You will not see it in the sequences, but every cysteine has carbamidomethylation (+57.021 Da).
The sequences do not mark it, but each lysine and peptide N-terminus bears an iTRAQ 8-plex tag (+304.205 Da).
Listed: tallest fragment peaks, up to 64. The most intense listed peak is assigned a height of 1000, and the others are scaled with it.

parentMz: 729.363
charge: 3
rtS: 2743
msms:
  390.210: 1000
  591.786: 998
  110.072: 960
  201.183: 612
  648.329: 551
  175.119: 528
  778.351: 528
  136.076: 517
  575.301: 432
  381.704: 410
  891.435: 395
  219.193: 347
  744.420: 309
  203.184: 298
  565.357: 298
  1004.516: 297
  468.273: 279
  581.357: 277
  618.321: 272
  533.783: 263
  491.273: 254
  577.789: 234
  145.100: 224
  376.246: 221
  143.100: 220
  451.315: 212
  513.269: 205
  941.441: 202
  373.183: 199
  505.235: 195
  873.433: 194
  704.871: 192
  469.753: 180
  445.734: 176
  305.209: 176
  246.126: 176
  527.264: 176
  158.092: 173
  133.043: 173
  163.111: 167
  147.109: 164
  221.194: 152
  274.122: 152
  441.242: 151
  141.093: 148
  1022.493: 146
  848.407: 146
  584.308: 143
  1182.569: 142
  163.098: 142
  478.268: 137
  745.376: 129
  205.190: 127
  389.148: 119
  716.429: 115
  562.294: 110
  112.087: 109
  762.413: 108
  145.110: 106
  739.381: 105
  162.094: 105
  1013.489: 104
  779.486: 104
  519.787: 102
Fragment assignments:
* 175.119 = y1 +R
* 390.210 = y3 +NT
* 505.235 = y4 +D
* 618.321 = y5 +L
* 778.351 = y6 +C
* 891.435 = y7 +L
* 1004.516 = y8 +L
* 848.407 = y13^2+
* 376.246 = b1 +A
* 491.273 = b2 +D
* 381.704 = b4^2+ +RD
* 445.734 = b5^2+ +Q
* 527.264 = b6^2+ +Y
* 1182.569 = b7 +E
* 591.786 = b7^2+
* 648.329 = b8^2+ +L
* 704.871 = b9^2+ +L
* 158.092 = y1-17
* 373.183 = y3-17
* 745.376 = b4-17
* 873.433 = b5-17
* 246.126 = internal-LC-28
* 274.122 = internal-LC
* 389.148 = internal-CLD
* 112.087 = Imm-R-17
* 133.043 = Imm-C(cam)
* 136.076 = Imm-Y
Putative IDs:
1. ADRDQYELLCLDNTR (high)
Chemical formula: C84[13C]7H148N27[15N]O32S | Calculated monoisotopic mass: 2185.0740 Da | Backbone bonds with an ion: 12 of 14 | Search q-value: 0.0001 | Source protein: Serotransferrin (TF, P02787) | Organism: Homo sapiens | Neutral mass: 2185.067 Da

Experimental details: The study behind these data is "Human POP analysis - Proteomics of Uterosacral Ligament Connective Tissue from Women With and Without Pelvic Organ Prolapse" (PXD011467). Origin (species): Homo sapiens. The study looks for proteins that differ in uterosacral ligament connective tissue between women with pelvic organ prolapse and control women. Tissue from four prolapse patients and four controls was labelled with iTRAQ, and the labelled samples were pooled and analysed together; candidates were checked by western blot. Sample details: material: uterosacral ligament connective tissue. Proteolysis: trypsin. The experiment used Q Exactive as its mass spectrometer.